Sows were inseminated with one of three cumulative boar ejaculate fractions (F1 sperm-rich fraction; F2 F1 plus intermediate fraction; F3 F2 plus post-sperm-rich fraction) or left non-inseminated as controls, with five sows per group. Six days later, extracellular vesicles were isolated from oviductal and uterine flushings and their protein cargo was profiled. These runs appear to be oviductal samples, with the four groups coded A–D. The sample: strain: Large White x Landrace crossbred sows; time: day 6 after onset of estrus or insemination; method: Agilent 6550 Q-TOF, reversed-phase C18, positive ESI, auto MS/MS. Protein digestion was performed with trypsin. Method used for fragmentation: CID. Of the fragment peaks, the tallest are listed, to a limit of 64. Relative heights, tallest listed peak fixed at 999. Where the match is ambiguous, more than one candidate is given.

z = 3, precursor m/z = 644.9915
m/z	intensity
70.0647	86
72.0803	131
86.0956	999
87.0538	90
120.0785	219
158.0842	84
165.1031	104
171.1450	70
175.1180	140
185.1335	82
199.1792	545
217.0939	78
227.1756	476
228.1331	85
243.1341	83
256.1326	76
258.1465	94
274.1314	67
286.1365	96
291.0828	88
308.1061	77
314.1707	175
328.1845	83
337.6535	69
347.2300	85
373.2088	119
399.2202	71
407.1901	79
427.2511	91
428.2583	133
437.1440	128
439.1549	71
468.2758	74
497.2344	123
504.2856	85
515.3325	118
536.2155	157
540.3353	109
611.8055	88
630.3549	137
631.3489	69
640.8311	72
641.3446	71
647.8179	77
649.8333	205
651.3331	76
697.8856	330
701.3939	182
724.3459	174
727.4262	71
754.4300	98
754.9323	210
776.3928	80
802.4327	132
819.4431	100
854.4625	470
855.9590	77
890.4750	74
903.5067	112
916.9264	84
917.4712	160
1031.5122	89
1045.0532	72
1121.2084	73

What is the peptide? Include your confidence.
FC[Carbamidomethyl]EVVPGLNDTADNLLR [0.99]

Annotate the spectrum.
70.0647 P immonium, 72.0803 V immonium, 86.0956 L/I immonium, 87.0538 N immonium, 120.0785 F immonium, 175.1180 y1+, 308.1061 b2+, 328.1845 internal EVV, 437.1440 b3+, 497.2344 internal PGLND, 515.3325 y4+, 536.2155 b4+, 630.3549 y5+, 640.8311 y12-H2O++, 649.8333 y12++, 701.3939 y6+, 802.4327 y7+, 917.4712 y8+, 1031.5122 y9+

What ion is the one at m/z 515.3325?
m/z: 515.3325 | Ion: y4+ | Description: the last 4 residues (NLLR), charge 1+

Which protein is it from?
Inositol-3-phosphate synthase 1 (ISYNA1, A0A0B8RVT0), residues 234 to 250.

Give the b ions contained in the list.
b2, b3 and b4.

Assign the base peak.
At m/z 86.0956: L/I immonium, corresponding to the immonium ion of leucine or isoleucine.